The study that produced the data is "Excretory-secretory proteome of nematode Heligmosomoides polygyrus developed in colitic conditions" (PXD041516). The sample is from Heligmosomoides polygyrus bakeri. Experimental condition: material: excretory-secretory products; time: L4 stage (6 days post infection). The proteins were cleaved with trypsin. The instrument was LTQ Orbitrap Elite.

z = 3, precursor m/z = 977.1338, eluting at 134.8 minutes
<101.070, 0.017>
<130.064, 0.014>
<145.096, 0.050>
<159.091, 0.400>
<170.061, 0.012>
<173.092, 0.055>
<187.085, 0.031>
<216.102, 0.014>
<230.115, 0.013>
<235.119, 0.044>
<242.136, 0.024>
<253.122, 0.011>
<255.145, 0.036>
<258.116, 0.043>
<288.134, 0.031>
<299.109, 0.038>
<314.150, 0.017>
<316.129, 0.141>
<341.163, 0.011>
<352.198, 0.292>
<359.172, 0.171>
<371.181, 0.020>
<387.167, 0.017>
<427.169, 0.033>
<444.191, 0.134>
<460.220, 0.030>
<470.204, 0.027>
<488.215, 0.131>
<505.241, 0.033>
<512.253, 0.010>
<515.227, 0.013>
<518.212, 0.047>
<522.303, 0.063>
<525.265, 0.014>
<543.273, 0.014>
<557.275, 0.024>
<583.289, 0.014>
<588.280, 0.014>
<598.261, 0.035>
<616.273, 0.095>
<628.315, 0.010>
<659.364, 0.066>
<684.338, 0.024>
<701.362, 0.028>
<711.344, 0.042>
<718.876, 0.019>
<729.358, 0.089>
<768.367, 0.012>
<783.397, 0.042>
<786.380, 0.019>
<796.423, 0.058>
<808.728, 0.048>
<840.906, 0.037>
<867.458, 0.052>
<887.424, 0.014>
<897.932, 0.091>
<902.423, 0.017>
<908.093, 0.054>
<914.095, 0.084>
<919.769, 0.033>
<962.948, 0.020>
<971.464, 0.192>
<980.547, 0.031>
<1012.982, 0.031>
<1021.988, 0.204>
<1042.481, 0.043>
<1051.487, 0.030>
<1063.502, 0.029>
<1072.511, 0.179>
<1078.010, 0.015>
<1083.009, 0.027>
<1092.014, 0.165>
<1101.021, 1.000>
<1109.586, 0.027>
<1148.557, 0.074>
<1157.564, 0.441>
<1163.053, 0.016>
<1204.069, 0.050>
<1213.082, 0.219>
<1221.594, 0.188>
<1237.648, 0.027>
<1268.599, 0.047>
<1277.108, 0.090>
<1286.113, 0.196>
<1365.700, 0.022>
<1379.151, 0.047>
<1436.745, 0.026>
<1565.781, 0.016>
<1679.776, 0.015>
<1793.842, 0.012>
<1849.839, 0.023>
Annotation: 255.145 is y_2 +HV, 352.198 is y_3 +P, 522.303 is y_5 +GL, 659.364 is y_6 +H, 796.423 is y_7 +H, 867.458 is y_8 +A, 980.547 is y_9 +L, 1109.586 is y_10 +Q[+0.9840], 1237.648 is y_11 +Q, 1365.700 is y_12 +Q, 1436.745 is y_13 +A, 718.876 is y_13++, 1565.781 is y_14 +E, 783.397 is y_14++, 840.906 is y_15++ +D, 897.932 is y_16++ +N, 971.464 is y_17++ +F, 1021.988 is y_18++ +T, 1072.511 is y_19++ +T, 1101.021 is y_20++ +G, 1157.564 is y_21++ +L, 1221.594 is y_22++ +Q, 1286.113 is y_23++ +E, 1379.151 is y_24++ +W, 919.769 is y_24+++, 173.092 is b_2 +TA, 359.172 is b_3 +W, 488.215 is b_4 +E, 616.273 is b_5 +Q, 729.358 is b_6 +L, 786.380 is b_7 +G, 887.424 is b_8 +T, 962.948 is y_17-NH3++, 1012.982 is y_18-H2O++, 1063.502 is y_19-H2O++, 1092.014 is y_20-H2O++, 1148.557 is y_21-H2O++, 1213.082 is y_22-NH3++, 1277.108 is y_23-H2O++, 341.163 is b_3-H2O, 470.204 is b_4-H2O, 598.261 is b_5-H2O, 711.344 is b_6-H2O, 768.367 is b_7-H2O, 145.096 is a_2, 460.220 is a_4, 588.280 is a_5, 701.362 is a_6, 235.119 is internal PH, 288.134 is internal WE-CO, 316.129 is internal WE, 387.167 is internal AWE, 444.191 is internal WEQ, 515.227 is internal AWEQ, 557.275 is internal WEQL, 101.070 is imm(Q), 159.091 is imm(W)
Proposed sequence: TAWEQLGTTFNDEAQQQ[+0.9840]LAHHGLPHV, 90%; TAWEQLGTTFNDEAQQ[+0.9840]QLAHHGLPHV, 5%
Modified residues: deamidation on Q17 | Monoisotopic mass: 2928.3791 Da | Precursor error: +0.2 ppm | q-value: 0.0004 | Protein: GLOBIN domain-containing protein (HPBE_LOCUS8958, A0A183FNA3) | Measured neutral mass: 2928.380 Da | Residues whose order the peaks leave open: T1-A2, G22-L23, H25-V26